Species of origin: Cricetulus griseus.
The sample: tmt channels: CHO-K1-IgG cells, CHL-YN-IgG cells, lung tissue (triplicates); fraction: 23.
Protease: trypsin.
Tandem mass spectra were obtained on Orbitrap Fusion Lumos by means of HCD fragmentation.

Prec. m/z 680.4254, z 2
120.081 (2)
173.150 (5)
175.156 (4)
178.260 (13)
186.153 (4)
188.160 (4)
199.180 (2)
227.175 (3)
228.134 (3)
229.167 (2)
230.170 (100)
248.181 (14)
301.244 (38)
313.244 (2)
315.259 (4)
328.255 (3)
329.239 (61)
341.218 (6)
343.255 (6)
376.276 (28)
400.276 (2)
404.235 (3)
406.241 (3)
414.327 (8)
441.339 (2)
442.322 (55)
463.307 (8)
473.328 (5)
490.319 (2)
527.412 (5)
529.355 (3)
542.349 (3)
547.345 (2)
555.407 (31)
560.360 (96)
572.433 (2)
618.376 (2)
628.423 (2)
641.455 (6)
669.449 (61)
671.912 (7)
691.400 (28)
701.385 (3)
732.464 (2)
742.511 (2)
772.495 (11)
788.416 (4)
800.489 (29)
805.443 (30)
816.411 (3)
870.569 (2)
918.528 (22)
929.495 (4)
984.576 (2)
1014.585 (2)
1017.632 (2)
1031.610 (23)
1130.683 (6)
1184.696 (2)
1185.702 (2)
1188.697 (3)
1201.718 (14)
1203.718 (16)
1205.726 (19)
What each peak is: 199.180 -> internal LL-CO; 227.175 -> internal LL; 228.134 -> internal LN; 230.170 -> whole tag; 301.244 -> a_1; 329.239 -> b_1; 341.218 -> internal LLN; 376.276 -> y_1; 414.327 -> a_2; 442.322 -> b_2; 463.307 -> y_2; 527.412 -> a_3; 542.349 -> y_3-H2O; 555.407 -> b_3; 560.360 -> y_3; 641.455 -> a_4; 669.449 -> b_4; 671.912 -> prec-NH3++; 691.400 -> y_4; 772.495 -> a_5; 788.416 -> y_5-NH3; 800.489 -> b_5; 805.443 -> y_5; 918.528 -> y_6; 984.576 -> b_7; 1014.585 -> y_7-NH3; 1031.610 -> y_7
Rank 1: (+229.16)-VLLNMPSK(+229.16) (0.99)
Mods: a TMT 6/10/11-plex tag on the N-terminus and a TMT 6/10/11-plex tag on K8
Molecular formula: C56[13C]8H112N12[15N]2O15S
Calculated mass: 1358.8361 Da
Precursor error: +0.1 ppm
Intensity explained: 80%
Bonds covered: 7 of 7
Source protein: Uncharacterized protein LOC100750952 isoform X2 (LOC100750952, A0A9J7GLT4)
Taxon: Cricetulus griseus
Observed mass: 1358.836 Da
Order not fixed by the main ion series: none